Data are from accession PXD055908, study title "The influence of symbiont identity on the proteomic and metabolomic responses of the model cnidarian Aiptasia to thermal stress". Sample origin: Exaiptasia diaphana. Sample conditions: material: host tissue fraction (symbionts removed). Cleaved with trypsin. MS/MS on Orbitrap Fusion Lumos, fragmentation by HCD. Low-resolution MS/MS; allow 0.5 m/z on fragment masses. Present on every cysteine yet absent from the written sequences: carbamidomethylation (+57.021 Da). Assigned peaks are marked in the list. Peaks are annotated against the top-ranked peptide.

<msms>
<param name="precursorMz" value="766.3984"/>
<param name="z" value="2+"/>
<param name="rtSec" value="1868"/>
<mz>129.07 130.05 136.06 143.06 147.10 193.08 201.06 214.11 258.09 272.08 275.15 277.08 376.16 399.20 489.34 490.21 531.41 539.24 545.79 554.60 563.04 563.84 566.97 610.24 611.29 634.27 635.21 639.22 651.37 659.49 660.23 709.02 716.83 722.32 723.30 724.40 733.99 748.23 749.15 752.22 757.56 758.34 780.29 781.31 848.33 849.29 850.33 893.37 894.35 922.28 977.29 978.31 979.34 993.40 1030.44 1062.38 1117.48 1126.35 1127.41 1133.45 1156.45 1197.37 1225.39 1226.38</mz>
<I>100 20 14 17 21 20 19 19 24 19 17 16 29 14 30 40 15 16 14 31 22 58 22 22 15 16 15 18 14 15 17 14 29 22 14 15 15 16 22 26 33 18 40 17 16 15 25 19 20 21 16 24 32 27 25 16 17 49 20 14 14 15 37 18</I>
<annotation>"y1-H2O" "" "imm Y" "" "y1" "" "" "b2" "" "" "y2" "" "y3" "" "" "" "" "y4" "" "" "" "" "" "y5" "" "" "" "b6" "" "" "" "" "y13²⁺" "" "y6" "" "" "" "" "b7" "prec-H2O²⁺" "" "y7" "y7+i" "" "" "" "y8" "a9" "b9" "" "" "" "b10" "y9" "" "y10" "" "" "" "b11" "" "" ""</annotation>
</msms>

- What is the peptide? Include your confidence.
  VNNSSHLGLAYTQK
P(correct): 0.99

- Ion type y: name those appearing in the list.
  y1, y2, y3, y4, y5, y6, y7, y8, y9, y10 and y13.